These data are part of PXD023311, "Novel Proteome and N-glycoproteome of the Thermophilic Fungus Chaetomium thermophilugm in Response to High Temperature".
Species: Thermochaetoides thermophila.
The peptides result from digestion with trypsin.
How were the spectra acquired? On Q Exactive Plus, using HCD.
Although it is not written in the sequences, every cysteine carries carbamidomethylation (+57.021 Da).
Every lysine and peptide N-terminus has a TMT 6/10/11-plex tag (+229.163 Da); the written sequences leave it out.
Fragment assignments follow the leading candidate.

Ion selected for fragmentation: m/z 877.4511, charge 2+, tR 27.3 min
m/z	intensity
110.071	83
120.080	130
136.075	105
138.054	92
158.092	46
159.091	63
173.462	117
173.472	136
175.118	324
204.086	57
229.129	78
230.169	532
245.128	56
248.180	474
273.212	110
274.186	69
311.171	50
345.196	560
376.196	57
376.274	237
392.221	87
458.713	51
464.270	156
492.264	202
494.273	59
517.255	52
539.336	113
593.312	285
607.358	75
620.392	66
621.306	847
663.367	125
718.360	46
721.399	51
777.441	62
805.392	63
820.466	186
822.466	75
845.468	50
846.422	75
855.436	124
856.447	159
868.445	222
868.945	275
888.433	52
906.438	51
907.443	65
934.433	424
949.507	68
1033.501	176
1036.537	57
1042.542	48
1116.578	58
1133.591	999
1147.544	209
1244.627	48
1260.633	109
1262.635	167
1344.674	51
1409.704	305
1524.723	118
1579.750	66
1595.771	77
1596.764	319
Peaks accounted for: 175.118: y1; 494.273: y4; 607.358: y5; 721.399: y6; 820.466: y7; 949.507: y8; 1036.537: y9; 1133.591: y10; 1262.635: y11; 1409.704: y12; 345.196: b1; 492.264: b2; 621.306: b3; 718.360: b4; 805.392: b5; 934.433: b6; 1033.501: b7; 1147.544: b8; 1260.633: b9; 158.092: y1-NH3; 229.129: y2-NH3; 376.196: y3-NH3; 1244.627: y11-H2O; 464.270: a2; 593.312: a3; 906.438: a6; 868.445: precursor-H2O^2+; 868.945: precursor-NH3^2+; 120.080: imm F; 230.169: tag ion
Best match: DFEPSEVNLTFAR
Match confidence: 99%
Calculated mass: 1752.8886 Da; Mass error: -0.5 ppm; Matched intensity: 66%; Cleavages seen: 10 of 12; Protein's organism: Chaetomium thermophilum; Stretches of unproven order: T10-A12